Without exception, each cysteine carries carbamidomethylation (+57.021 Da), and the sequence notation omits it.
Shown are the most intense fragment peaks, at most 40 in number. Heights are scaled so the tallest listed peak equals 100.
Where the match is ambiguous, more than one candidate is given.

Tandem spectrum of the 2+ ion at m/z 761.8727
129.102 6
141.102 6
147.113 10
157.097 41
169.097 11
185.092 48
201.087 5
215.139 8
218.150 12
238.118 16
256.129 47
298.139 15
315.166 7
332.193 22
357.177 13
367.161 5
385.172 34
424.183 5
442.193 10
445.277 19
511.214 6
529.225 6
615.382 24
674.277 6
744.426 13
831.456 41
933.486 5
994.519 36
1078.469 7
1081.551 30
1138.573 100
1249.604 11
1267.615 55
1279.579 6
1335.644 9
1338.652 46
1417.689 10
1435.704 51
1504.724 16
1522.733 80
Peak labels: none made
Assignment: no confident match
Neutral mass: 1521.731 Da

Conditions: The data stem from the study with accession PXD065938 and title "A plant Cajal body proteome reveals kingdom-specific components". Sample species: Nicotiana benthamiana. Sample details: material: leaf nuclear fractions and isolated Cajal bodies; extract: fluorescence-activated sorted nuclei and particles, crosslink reversed; method: label-free, Orbitrap Exploris 480, top20 HCD; pooled peak list. Proteolysis was carried out with trypsin. The peak lists were processed by MaxQuant, which moves fragments of known charge to their 1+ m/z.